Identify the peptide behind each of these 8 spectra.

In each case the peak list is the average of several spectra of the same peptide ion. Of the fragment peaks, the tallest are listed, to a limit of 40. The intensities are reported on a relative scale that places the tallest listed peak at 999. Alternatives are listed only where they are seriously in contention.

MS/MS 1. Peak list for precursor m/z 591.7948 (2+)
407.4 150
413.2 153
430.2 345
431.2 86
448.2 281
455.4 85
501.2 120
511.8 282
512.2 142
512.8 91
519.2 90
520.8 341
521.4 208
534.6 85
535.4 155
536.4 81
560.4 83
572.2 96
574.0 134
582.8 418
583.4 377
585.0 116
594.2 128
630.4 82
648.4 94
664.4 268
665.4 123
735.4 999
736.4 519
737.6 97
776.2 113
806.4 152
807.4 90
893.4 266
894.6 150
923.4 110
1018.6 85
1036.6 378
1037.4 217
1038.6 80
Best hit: AAM(+15.99)SAAEQFIK
Est. probability: 99%
Share of listed intensity explained: 72%; Cleavages seen: 9 of 10; Residues whose order the peaks leave open: none
Fragment ions:
407.4 150 y3
413.2 153 ?
430.2 345 b5-H2O
431.2 86 b5-H2O+i
448.2 281 b5
455.4 85 ?
501.2 120 b6-H2O
511.8 282 ?
512.2 142 ?
512.8 91 ?
519.2 90 b6
520.8 341 y9²⁺
521.4 208 ?
534.6 85 ?
535.4 155 y4
536.4 81 ?
560.4 83 ?
572.2 96 ?
574.0 134 ?
582.8 418 prec-H2O²⁺
583.4 377 ?
585.0 116 ?
594.2 128 ?
630.4 82 b7-H2O
648.4 94 b7
664.4 268 y5
665.4 123 y5+i
735.4 999 y6
736.4 519 y6+i
737.6 97 ?
776.2 113 b8
806.4 152 y7
807.4 90 y7+i
893.4 266 y8
894.6 150 y8+i
923.4 110 b9
1018.6 85 b10-H2O
1036.6 378 b10
1037.4 217 b10+i
1038.6 80 ?

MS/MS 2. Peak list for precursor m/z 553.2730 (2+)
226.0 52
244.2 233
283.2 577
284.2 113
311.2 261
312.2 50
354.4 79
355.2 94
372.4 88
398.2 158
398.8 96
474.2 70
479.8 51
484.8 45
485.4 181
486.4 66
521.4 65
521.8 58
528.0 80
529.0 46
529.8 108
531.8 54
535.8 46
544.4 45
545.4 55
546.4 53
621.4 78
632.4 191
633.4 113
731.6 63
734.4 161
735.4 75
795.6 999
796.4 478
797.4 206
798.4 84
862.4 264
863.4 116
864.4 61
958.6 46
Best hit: FYYM(+15.99)IQPK
Est. probability: 99%
Share of listed intensity explained: 75%; Cleavages seen: 6 of 7; Residues whose order the peaks leave open: P7-K8
Fragment ions:
226.0 52 ?
244.2 233 y2
283.2 577 a2
284.2 113 ?
311.2 261 b2
312.2 50 ?
354.4 79 y3-H2O
355.2 94 y3-NH3
372.4 88 y3
398.2 158 y6²⁺
398.8 96 ?
474.2 70 b3
479.8 51 y7²⁺
484.8 45 ?
485.4 181 y4
486.4 66 y4+i
521.4 65 ?
521.8 58 ?
528.0 80 ?
529.0 46 ?
529.8 108 ?
531.8 54 ?
535.8 46 ?
544.4 45 prec-H2O²⁺
545.4 55 ?
546.4 53 ?
621.4 78 b4
632.4 191 y5
633.4 113 ?
731.6 63 ?
734.4 161 b5
735.4 75 b5+i
795.6 999 y6
796.4 478 y6+i
797.4 206 ?
798.4 84 ?
862.4 264 b6
863.4 116 b6+i
864.4 61 ?
958.6 46 y7

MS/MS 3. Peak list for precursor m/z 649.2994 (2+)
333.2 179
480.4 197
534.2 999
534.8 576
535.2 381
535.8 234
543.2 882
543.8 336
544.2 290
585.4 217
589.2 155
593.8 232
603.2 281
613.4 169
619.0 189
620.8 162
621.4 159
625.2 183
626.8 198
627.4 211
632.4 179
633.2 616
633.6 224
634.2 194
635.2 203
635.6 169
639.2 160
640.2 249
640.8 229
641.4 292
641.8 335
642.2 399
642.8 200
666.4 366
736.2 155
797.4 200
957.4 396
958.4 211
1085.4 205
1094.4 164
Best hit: LVQC(+57.02)MDAFEGK
Est. probability: 99%
Share of listed intensity explained: 28%; Cleavages seen: 7 of 10; Residues whose order the peaks leave open: L1-V2, D6-A7, G10-K11
Fragment ions:
333.2 179 y3
480.4 197 y4
534.2 999 ?
534.8 576 ?
535.2 381 ?
535.8 234 ?
543.2 882 y9²⁺
543.8 336 ?
544.2 290 ?
585.4 217 ?
589.2 155 ?
593.8 232 ?
603.2 281 ?
613.4 169 ?
619.0 189 ?
620.8 162 ?
621.4 159 ?
625.2 183 ?
626.8 198 ?
627.4 211 ?
632.4 179 b5
633.2 616 ?
633.6 224 ?
634.2 194 ?
635.2 203 ?
635.6 169 ?
639.2 160 ?
640.2 249 prec-H2O²⁺
640.8 229 ?
641.4 292 ?
641.8 335 ?
642.2 399 ?
642.8 200 ?
666.4 366 y6
736.2 155 ?
797.4 200 y7
957.4 396 y8
958.4 211 y8+i
1085.4 205 y9
1094.4 164 b9

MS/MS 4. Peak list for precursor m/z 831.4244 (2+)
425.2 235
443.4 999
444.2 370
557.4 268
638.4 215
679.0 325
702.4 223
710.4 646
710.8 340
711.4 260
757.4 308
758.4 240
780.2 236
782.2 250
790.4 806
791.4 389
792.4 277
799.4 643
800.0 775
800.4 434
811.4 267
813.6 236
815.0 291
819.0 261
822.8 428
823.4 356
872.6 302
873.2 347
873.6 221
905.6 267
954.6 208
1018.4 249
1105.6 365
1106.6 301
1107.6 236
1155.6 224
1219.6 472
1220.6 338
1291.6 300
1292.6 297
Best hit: LEKGESIDSM(+15.99)IPAQK
Est. probability: 99%
Share of listed intensity explained: 50%; Cleavages seen: 7 of 14; Residues whose order the peaks leave open: L1-E2, G4-E5, S9-I11, P12-K15
Fragment ions:
425.2 235 y4-H2O
443.4 999 y4
444.2 370 y4+i
557.4 268 b5
638.4 215 ?
679.0 325 ?
702.4 223 ?
710.4 646 y13²⁺
710.8 340 ?
711.4 260 ?
757.4 308 b7
758.4 240 ?
780.2 236 ?
782.2 250 ?
790.4 806 y7
791.4 389 y7+i
792.4 277 ?
799.4 643 ?
800.0 775 ?
800.4 434 ?
811.4 267 ?
813.6 236 ?
815.0 291 ?
819.0 261 ?
822.8 428 prec-H2O²⁺
823.4 356 ?
872.6 302 b8
873.2 347 ?
873.6 221 ?
905.6 267 y8
954.6 208 ?
1018.4 249 y9
1105.6 365 y10
1106.6 301 ?
1107.6 236 ?
1155.6 224 ?
1219.6 472 b11
1220.6 338 b11+i
1291.6 300 y12
1292.6 297 y12+i

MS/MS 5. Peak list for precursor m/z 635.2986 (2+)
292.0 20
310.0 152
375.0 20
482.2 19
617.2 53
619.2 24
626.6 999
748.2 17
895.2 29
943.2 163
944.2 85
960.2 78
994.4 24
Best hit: QFVFEHGDYK
Est. probability: 99%
Share of listed intensity explained: 97%; Cleavages seen: 6 of 9; Residues whose order the peaks leave open: Q1-F2, G7-D8, Y9-K10
Fragment ions:
292.0 20 y2-H2O
310.0 152 y2
375.0 20 b3
482.2 19 y4
617.2 53 ?
619.2 24 y5
626.6 999 prec-H2O²⁺
748.2 17 y6
895.2 29 y7
943.2 163 b8-NH3
944.2 85 b8-NH3+i
960.2 78 b8
994.4 24 y8

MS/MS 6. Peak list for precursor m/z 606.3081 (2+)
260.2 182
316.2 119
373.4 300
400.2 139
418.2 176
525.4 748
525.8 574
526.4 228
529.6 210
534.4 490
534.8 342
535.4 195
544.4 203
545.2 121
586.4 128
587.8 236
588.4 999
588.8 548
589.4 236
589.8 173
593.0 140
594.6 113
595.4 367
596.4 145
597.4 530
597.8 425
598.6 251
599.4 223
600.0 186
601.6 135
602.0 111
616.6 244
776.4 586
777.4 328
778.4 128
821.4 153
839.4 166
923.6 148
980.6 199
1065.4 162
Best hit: GSSGFC(+57.02)SGVILK
Est. probability: 99%
Share of listed intensity explained: 35%; Cleavages seen: 9 of 11; Residues whose order the peaks leave open: G1-S2, G8-V9
Fragment ions:
260.2 182 y2
316.2 119 ?
373.4 300 y3
400.2 139 ?
418.2 176 b5-H2O
525.4 748 ?
525.8 574 ?
526.4 228 ?
529.6 210 y5
534.4 490 y10²⁺
534.8 342 ?
535.4 195 ?
544.4 203 ?
545.2 121 ?
586.4 128 ?
587.8 236 ?
588.4 999 ?
588.8 548 ?
589.4 236 ?
589.8 173 ?
593.0 140 ?
594.6 113 ?
595.4 367 ?
596.4 145 ?
597.4 530 prec-H2O²⁺
597.8 425 ?
598.6 251 ?
599.4 223 ?
600.0 186 ?
601.6 135 ?
602.0 111 ?
616.6 244 y6
776.4 586 y7
777.4 328 y7+i
778.4 128 ?
821.4 153 b9-H2O
839.4 166 b9
923.6 148 y8
980.6 199 y9
1065.4 162 b11

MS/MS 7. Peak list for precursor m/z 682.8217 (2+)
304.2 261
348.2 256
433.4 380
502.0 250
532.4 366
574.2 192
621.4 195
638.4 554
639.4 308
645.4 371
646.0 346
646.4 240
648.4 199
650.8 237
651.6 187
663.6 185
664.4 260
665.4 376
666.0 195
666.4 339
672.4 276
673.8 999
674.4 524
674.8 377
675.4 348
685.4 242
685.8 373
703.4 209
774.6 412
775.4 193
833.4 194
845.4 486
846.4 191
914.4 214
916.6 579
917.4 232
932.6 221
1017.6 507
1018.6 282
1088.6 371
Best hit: M(+15.99)EATAAELVEER
Est. probability: 99%
Share of listed intensity explained: 50%; Cleavages seen: 9 of 11; Residues whose order the peaks leave open: M1-E2, E11-R12
Fragment ions:
304.2 261 y2
348.2 256 b3
433.4 380 y3
502.0 250 ?
532.4 366 y4
574.2 192 ?
621.4 195 ?
638.4 554 ?
639.4 308 ?
645.4 371 y5
646.0 346 ?
646.4 240 ?
648.4 199 ?
650.8 237 ?
651.6 187 ?
663.6 185 ?
664.4 260 ?
665.4 376 ?
666.0 195 ?
666.4 339 ?
672.4 276 ?
673.8 999 prec-H2O²⁺
674.4 524 ?
674.8 377 ?
675.4 348 ?
685.4 242 ?
685.8 373 ?
703.4 209 ?
774.6 412 y6
775.4 193 y6+i
833.4 194 b8
845.4 486 y7
846.4 191 y7+i
914.4 214 b9-H2O
916.6 579 y8
917.4 232 y8+i
932.6 221 b9
1017.6 507 y9
1018.6 282 y9+i
1088.6 371 y10

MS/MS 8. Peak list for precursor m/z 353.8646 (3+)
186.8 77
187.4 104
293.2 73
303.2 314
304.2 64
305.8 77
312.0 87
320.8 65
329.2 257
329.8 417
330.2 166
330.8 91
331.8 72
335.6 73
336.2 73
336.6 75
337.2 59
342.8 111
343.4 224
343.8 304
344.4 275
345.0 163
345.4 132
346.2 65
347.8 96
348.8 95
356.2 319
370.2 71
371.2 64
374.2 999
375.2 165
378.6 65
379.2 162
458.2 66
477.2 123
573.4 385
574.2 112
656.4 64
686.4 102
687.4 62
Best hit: KELSDIAQR
Est. probability: 98%
Share of listed intensity explained: 44%; Cleavages seen: 4 of 8; Residues whose order the peaks leave open: K1-S4, Q8-R9
Fragment ions:
186.8 77 ?
187.4 104 ?
293.2 73 ?
303.2 314 y2
304.2 64 ?
305.8 77 ?
312.0 87 ?
320.8 65 ?
329.2 257 ?
329.8 417 ?
330.2 166 ?
330.8 91 ?
331.8 72 ?
335.6 73 ?
336.2 73 ?
336.6 75 ?
337.2 59 ?
342.8 111 ?
343.4 224 ?
343.8 304 b6²⁺
344.4 275 ?
345.0 163 ?
345.4 132 ?
346.2 65 ?
347.8 96 ?
348.8 95 ?
356.2 319 y3-H2O
370.2 71 ?
371.2 64 ?
374.2 999 y3
375.2 165 y3+i
378.6 65 ?
379.2 162 b7²⁺
458.2 66 b4
477.2 123 ?
573.4 385 b5
574.2 112 ?
656.4 64 ?
686.4 102 b6
687.4 62 ?

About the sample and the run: Sample from Danio rerio. Fragmented by CID. MS2 resolution: low (0.5 m/z tolerance).